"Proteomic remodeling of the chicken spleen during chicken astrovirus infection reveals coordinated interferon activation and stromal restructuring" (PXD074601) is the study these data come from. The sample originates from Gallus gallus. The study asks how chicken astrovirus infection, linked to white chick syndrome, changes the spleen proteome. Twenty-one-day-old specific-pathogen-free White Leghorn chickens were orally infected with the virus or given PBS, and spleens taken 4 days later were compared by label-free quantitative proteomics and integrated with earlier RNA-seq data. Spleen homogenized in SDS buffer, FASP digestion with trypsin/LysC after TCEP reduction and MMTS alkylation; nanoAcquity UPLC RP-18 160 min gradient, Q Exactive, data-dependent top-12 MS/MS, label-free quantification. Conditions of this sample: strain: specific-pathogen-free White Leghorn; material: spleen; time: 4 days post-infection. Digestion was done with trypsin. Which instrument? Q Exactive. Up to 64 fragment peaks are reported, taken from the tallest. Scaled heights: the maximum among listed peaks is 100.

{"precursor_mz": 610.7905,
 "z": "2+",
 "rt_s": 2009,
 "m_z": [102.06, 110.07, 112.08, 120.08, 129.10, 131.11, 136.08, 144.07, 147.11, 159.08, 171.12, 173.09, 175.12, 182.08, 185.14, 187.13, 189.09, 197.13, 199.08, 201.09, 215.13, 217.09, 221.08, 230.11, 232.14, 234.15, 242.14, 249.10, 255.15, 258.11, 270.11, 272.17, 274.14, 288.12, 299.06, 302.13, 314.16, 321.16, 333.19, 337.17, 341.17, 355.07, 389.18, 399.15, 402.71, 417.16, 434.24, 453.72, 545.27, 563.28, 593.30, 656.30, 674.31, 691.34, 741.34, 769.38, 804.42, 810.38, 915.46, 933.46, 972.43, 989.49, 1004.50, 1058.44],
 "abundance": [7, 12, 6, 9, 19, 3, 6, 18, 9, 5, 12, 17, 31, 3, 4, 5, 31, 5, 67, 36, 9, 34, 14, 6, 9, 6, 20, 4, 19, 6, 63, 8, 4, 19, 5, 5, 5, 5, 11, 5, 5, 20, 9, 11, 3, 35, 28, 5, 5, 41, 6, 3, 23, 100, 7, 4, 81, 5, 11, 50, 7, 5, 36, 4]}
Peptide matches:
- DTAEIQETTGR (prob. 0.99)
Modified residues: none
Precursor error: -1.3 ppm
Bond coverage: 9 of 10
Precursor neutral mass: 1219.566 Da
Order taken from the database: D1-T2
Explained peaks: 102.06 Imm-E | 159.08 int. TG | 175.12 y1 | 189.09 a2 | 201.09 int. AE | 232.14 y2 | 270.11 b3-H2O | 288.12 b3 | 302.13 int. TAE | 333.19 y3 | 337.17 y6-H2O 2+ | 399.15 b4-H2O | 402.71 y7 2+ | 417.16 b4 | 434.24 y4 | 545.27 y5-H2O | 563.28 y5 | 674.31 y6-NH3 | 691.34 y6 | 804.42 y7 | 915.46 y8-H2O | 933.46 y8 | 1004.50 y9